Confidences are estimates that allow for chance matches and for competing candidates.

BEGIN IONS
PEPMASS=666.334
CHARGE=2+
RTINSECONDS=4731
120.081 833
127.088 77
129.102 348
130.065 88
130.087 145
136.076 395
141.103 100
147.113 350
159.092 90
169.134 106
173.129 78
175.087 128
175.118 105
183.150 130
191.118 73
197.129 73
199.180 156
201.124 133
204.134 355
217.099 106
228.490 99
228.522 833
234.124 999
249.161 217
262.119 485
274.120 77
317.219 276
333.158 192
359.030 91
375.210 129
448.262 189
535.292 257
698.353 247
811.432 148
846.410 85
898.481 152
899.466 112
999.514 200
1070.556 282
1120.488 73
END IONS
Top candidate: NFATSLYSM(cam)IK (prob. 40%); alternatively something else (prob. 60%)
Observed mass: 1330.653 Da
Peak labels:
y1 +K	147.113
y3 +M(cam)I	448.262
y4 +S	535.292
y5 +Y	698.353
y6 +L	811.432
y7 +S	898.481
y8 +T	999.514
y9 +A	1070.556
b2 +NF	262.119
b3 +A	333.158
y1-18	129.102
y1-17	130.087
a2	234.124
int(SL-28)	173.129
int(SL)	201.124
imm F	120.081
imm Y	136.076

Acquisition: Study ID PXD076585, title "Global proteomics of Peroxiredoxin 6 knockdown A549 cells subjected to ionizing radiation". Organism of origin: Homo sapiens. Sample details: strain: A549; material: cells. Digested with trypsin. Which instrument and fragmentation? Orbitrap Exploris 480 and HCD.